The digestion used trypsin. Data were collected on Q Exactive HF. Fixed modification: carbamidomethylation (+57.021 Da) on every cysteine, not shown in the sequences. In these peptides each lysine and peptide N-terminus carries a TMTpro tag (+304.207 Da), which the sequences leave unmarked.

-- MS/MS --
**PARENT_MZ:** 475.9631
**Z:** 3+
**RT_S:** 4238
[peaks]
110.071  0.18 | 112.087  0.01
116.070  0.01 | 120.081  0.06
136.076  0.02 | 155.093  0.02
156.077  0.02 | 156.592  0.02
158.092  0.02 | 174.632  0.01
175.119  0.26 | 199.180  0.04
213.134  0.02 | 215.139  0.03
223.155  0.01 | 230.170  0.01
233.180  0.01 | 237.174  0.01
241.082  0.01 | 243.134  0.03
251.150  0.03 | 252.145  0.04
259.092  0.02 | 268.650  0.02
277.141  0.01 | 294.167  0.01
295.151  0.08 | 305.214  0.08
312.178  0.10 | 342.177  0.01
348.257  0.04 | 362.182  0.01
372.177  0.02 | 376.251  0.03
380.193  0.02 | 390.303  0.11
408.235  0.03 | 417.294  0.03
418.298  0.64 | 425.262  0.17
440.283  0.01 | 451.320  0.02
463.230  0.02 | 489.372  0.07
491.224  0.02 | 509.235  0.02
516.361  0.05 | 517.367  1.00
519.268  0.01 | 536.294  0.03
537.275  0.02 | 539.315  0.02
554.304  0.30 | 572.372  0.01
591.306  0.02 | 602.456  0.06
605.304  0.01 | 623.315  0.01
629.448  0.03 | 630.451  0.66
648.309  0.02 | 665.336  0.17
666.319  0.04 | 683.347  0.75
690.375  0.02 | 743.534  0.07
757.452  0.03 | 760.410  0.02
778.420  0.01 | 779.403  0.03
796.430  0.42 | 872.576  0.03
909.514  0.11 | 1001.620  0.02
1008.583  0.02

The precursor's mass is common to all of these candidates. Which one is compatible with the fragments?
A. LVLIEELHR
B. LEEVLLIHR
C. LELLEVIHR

LVLIEELHR, option A.

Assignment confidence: 99%
Labelled peaks:
mz,ion
110.071,imm. H
112.087,imm. R-NH3
156.592,y2²⁺
158.092,y1-NH3
175.119,y1
213.134,y3²⁺
215.139,int IE-CO
223.155,int LH-CO
241.082,int EE-H2O
243.134,int IE
251.150,int LH
259.092,int EE
268.650,y4-H2O²⁺
294.167,y2-H2O
295.151,y2-NH3
305.214,intact tag
312.178,y2
342.177,y5²⁺
362.182,int ELH-H2O
372.177,int IEE
380.193,int ELH
390.303,a1
408.235,y3-NH3
418.298,b1
425.262,y3
489.372,a2
509.235,int EELH
517.367,b2
536.294,y4-H2O
537.275,y4-NH3
554.304,y4
602.456,a3
630.451,b3
665.336,y5-H2O
666.319,y5-NH3
683.347,y5
743.534,b4
778.420,y6-H2O
779.403,y6-NH3
796.430,y6
872.576,b5
909.514,y7
1001.620,b6
1008.583,y8